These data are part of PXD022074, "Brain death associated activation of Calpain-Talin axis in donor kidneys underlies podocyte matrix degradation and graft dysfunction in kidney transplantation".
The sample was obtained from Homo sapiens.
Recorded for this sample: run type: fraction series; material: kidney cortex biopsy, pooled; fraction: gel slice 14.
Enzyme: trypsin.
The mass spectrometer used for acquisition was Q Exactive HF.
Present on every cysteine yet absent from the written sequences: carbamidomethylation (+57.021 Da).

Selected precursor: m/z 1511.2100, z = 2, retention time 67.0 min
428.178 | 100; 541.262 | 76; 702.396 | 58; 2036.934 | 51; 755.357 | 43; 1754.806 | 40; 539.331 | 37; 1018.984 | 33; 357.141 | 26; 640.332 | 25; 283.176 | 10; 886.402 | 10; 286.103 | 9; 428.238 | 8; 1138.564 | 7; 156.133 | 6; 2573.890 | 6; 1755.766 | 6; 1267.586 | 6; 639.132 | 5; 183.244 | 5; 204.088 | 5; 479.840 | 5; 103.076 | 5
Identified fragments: 428.18: b5, 541.26: b6, 702.40: y6, 2036.93: y18, 755.36: b8, 1754.81: b17, 539.33: y5, 1018.98: y18^2, 357.14: b4, 640.33: b7, 283.18: internal PGK, 886.40: b9, 286.10: b3, 1138.56: y10, 1267.59: y11
Candidates:
  [+26.0157]-SGDAAIVDMVPGKPMCVESFSDYPPLGR [40%]
Observed mass: 3020.405 Da